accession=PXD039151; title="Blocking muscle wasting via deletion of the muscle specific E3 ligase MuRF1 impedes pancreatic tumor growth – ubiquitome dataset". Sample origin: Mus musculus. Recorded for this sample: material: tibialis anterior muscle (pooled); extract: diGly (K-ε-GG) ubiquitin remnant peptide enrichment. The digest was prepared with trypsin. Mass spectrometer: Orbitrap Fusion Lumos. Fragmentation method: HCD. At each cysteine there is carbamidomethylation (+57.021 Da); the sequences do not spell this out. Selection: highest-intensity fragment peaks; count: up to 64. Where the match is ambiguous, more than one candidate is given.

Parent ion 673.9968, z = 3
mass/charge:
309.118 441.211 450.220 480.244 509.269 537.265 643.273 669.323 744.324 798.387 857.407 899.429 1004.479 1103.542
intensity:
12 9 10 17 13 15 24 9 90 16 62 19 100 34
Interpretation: EASGPINFTVFLTM(diox)FGEK
ID confidence: 40%
Other possibilities: none close
Neutral mass: 2018.969 Da
Peak annotations: 480.24 [y4+], 643.27 [y5+], 744.32 [y6+], 857.41 [y7+], 1004.48 [y8+], 1103.54 [y9+], 669.32 [b7+], 537.27 [b6-H2O+], 798.39 [b8-H2O+], 899.43 [b9-H2O+]